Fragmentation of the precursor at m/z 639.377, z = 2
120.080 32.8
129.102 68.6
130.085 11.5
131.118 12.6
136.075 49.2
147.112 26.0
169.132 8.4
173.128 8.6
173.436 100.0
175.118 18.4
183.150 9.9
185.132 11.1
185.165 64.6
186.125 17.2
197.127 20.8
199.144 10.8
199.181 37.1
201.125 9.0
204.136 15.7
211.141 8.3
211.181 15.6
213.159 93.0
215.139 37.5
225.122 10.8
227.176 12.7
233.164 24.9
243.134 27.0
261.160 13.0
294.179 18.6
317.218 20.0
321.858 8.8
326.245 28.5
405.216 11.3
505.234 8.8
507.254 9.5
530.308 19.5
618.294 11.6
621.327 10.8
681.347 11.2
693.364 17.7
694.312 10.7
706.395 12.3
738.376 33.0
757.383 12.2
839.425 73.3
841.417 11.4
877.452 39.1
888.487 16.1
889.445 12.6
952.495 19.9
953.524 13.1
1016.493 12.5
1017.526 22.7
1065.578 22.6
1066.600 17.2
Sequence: VILITGGSGYLGK, 99%
PTMs: none | Calculated mass: 1276.7391 Da | Backbone bonds with an ion: 8 of 12 | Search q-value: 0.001 | Protein match: Oxidoreductase, short chain dehydrogenase/reductase family protein (HMPREF0397_1946, D5RFG1)
Peak annotations: 129.102 (y1-H2O+), 130.085 (y1-NH3+), 136.075 (imm. Y), 147.112 (y1+), 185.165 (a2+), 186.125 (y2-H2O+), 204.136 (y2+), 213.159 (b2+), 317.218 (y3+), 326.245 (b3+), 681.347 (y7+), 738.376 (y8+), 839.425 (y9+), 952.495 (y10+), 1065.578 (y11+)

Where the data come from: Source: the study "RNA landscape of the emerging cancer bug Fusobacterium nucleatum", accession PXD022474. Biological source: Fusobacterium nucleatum subsp. nucleatum ATCC 23726. Conditions of this sample: strain: ATCC 23726. Cleaved with trypsin. The instrument was Orbitrap Fusion, and the fragmentation method was HCD.